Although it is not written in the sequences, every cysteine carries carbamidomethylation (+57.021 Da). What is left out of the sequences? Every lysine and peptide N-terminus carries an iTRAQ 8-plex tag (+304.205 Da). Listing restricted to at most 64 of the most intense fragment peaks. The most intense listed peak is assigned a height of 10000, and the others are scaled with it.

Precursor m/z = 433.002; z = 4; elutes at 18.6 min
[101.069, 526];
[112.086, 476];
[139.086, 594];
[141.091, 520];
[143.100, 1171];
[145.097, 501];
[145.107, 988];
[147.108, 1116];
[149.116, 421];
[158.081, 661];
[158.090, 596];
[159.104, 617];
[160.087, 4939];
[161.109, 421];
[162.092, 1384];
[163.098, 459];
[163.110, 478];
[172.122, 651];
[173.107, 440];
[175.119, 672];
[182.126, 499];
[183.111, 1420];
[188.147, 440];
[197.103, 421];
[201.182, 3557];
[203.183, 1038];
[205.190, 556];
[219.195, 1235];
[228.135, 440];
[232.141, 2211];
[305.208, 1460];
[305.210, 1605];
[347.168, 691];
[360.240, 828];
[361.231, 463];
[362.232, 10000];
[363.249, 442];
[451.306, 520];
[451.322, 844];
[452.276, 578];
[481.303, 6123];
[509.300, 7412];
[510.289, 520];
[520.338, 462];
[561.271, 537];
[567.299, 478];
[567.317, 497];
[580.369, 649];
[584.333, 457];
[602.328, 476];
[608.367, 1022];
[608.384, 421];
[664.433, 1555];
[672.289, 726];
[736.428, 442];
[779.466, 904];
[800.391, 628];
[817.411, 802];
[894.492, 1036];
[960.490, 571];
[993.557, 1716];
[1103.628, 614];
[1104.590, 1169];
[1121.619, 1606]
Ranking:
1. GFVQVDDGRK: 0.99
PTMs: only the fixed ones
Molecular formula: C62[13C]14H125N21[15N]2O22
Calculated mass: 1727.9780 Da
Explained intensity: 48%
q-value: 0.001
From protein: Arginine--tRNA ligase, cytoplasmic (Rars1, Q9D0I9)
Neutral mass: 1727.979 Da
Explained peaks: 112.086: immonium R-17 | 228.135: int. VQ | 305.210: tag ion | 362.232: b1 | 451.322: y1 | 481.303: a2 | 509.300: b2 | 580.369: a3 | 602.328: y8-17^2 | 608.367: b3 | 664.433: y3 | 736.428: b4 | 779.466: y4 | 894.492: y5 | 993.557: y6 | 1104.590: y7-17 | 1121.619: y7

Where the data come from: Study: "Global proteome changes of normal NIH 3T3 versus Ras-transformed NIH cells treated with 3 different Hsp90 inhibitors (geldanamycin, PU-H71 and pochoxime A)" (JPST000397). Taxonomy: Mus musculus. Recorded for this sample: material: cultured fibroblast cells; time: 24 h treatment; medium: DMEM with 10% fetal bovine serum; mixed in run: normal NIH-3T3 and Ras-transformed NIH-3T3 cells treated with vehicle (DMSO), geldanamycin, PU-H71 or pochoxime A. Proteins were subjected to digestion with trypsin. Measurements were performed with TripleTOF 5600 as the instrument.